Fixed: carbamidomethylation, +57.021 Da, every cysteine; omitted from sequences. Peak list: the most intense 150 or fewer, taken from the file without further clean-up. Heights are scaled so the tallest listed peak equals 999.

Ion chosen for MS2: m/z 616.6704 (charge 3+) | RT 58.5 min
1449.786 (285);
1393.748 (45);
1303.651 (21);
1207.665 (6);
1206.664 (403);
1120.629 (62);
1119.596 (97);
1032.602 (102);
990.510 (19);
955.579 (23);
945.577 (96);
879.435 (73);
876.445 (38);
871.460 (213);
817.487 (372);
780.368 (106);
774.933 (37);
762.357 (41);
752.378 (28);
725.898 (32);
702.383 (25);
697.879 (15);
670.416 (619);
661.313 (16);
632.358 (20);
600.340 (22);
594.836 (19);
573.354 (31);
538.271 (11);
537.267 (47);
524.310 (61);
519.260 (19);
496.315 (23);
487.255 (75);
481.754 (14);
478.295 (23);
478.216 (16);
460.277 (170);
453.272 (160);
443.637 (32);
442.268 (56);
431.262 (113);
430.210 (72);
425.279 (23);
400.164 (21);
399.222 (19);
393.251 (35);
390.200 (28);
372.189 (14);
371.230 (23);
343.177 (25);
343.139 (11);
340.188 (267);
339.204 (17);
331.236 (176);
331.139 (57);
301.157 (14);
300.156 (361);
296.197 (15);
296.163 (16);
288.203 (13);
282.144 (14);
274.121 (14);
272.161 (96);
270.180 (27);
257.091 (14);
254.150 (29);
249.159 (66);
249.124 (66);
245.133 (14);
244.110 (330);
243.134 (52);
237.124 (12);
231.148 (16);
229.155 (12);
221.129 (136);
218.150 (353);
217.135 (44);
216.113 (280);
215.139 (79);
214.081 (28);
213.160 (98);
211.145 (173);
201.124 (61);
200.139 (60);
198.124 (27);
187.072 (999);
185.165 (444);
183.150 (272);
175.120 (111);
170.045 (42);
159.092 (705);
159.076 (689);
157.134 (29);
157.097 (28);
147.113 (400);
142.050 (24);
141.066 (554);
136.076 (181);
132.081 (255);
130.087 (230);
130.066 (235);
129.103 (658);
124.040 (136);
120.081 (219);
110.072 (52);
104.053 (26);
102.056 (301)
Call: GELVGWSSSKFPIELAK
Certainty: near certain
Formula: C86H134N20O25
Theoretical neutral mass: 1846.9829 Da
Error: +3.5 ppm
Explained intensity: 74%
Cleavages seen: 13 of 16
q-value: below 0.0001
Observed mass: 1846.989 Da
Matched peaks:
147.113 → y1
218.150 → y2
331.236 → y3
460.277 → y4
573.354 → y5
670.416 → y6
817.487 → y7
945.577 → y8
1032.602 → y9
1206.664 → y11
1449.786 → y13
774.933 → y14^2
187.072 → b2
300.156 → b3
399.222 → b4
129.103 → y1-H2O
130.087 → y1-NH3
200.139 → y2-H2O
201.124 → y2-NH3
442.268 → y4-H2O
594.836 → y11-H2O^2
282.144 → b3-H2O
159.076 → a2
272.161 → a3
371.230 → a4
157.097 → internal-VG
183.150 → internal-PI-CO
185.165 → internal-LV-CO
211.145 → internal-PI
213.160 → internal-LV
215.139 → internal-EL-CO
216.113 → internal-GW-CO
243.134 → internal-EL
244.110 → internal-GW
270.180 → internal-LVG
274.121 → internal-WS
331.139 → internal-GWS
340.188 → internal-PIE
343.177 → internal-VGW
390.200 → internal-SSSK
430.210 → internal-VGWS
453.272 → internal-PIEL
487.255 → internal-FPIE
524.310 → internal-PIELA
102.056 → immonium E
120.081 → immonium F
159.092 → immonium W
301.157 → b3 isotope
1207.665 → y11 isotope

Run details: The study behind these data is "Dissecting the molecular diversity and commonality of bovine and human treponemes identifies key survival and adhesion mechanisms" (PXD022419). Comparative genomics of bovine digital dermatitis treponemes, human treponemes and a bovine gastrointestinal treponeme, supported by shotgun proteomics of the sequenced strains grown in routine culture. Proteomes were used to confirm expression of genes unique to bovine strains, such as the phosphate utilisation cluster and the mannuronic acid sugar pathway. Sample conditions: material: cell pellet. Digested with trypsin. The instrument was Q Exactive.